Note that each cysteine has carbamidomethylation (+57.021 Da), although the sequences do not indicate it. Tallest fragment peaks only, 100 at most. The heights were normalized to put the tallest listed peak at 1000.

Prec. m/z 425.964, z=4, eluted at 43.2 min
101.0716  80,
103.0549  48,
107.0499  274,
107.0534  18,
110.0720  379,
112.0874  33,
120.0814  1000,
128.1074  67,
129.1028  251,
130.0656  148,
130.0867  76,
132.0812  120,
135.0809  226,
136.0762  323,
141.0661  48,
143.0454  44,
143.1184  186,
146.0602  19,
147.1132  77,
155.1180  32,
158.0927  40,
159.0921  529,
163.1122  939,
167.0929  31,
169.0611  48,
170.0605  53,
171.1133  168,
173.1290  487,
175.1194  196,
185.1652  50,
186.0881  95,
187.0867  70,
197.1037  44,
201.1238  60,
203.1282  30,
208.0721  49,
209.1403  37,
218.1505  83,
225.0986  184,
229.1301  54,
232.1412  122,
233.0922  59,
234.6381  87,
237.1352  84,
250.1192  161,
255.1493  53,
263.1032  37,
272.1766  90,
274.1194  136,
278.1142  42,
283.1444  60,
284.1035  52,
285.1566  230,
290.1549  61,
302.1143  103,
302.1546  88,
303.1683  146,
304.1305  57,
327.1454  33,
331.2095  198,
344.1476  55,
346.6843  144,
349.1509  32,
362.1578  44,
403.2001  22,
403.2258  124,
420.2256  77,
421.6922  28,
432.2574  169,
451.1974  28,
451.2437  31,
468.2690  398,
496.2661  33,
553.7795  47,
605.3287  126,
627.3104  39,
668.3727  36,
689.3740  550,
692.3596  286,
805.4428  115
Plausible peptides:
- VANYFDWISHHVGR	99%
PTMs: none
Molecular formula: C79H109N23O20
Calculated monoisotopic mass: 1699.8219 Da
Explained intensity: 60%
Bonds covered: 12 of 13
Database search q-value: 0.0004
Source protein: Complement factor I (CFI, A0A9L0RE17)
Residues: 650-663
Organism: Equus caballus
Measured neutral mass: 1699.827 Da
Stretches of unproven order: V1-A2
Peak annotations:
mz,ion
110.07,Imm-H
112.09,Imm-R-NH3
120.08,Imm-F
136.08,Imm-Y
143.12,a2+
158.09,y1-NH3+
159.09,Imm-W
171.11,b2+
173.13,int. IS-CO
175.12,y1+
186.09,int. AN
197.10,int. SH-CO
201.12,int. IS
209.14,int. HV-CO
225.10,int. SH
232.14,y2+
234.64,y4++
237.14,int. HV
250.12,int. NY-CO
263.10,int. FD
274.12,int. DW-CO
278.11,int. NY
285.16,b3+
302.11,int. DW
303.17,y5++
331.21,y3+
344.15,int. SHH-H2O
346.68,y6++
349.15,int. ANY
362.16,int. SHH
403.23,y7++
451.24,y4-NH3+
468.27,y4+
496.27,y8++
553.78,y9++
605.33,y5+
627.31,y10++
692.36,y6+
805.44,y7+

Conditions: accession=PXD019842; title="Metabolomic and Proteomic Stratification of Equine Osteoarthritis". The biological source of the sample is Equus caballus. Conditions of this sample: material: synovial fluid; extract: native (no depletion). Proteins were proteolysed with trypsin. The mass spectrometer used for acquisition was Q Exactive.